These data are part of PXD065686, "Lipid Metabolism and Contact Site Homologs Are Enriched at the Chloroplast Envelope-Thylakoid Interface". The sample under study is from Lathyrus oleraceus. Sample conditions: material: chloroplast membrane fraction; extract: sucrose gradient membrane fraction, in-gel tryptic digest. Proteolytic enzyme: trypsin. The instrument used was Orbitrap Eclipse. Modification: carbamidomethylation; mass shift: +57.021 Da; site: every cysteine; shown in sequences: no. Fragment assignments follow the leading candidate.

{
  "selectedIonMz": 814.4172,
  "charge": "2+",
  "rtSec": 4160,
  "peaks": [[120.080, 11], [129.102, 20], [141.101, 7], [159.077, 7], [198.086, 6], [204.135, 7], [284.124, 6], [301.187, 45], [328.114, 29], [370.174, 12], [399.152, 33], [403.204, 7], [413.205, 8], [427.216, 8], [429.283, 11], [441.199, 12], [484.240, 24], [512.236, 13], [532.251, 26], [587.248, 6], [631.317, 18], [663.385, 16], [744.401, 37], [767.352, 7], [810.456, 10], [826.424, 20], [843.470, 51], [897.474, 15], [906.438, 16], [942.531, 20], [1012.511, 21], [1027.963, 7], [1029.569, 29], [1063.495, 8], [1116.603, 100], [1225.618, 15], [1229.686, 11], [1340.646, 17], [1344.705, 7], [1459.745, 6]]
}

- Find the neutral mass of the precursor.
  From (m/z − 1.00728) × 2 we get 1626.820 Da.

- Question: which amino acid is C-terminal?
  R = arginine.

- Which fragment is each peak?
  1116.603 = y10; 843.470 = y7; 744.401 = y6; 399.152 = b4; 1029.569 = y9; 328.114 = int PDD; 532.251 = y4; 484.240 = a5; 942.531 = y8; 631.317 = y5; 512.236 = b5; 441.199 = int PDDI; 1229.686 = y11; 403.204 = y3; 141.101 = a2; 767.352 = b8-H2O; 1344.705 = y12; 284.124 = b3; 1459.745 = y13

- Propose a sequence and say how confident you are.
  APDDISSVVLVENNR 99%

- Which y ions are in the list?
  y3, y4, y5, y6, y7, y8, y9, y10, y11, y12 and y13.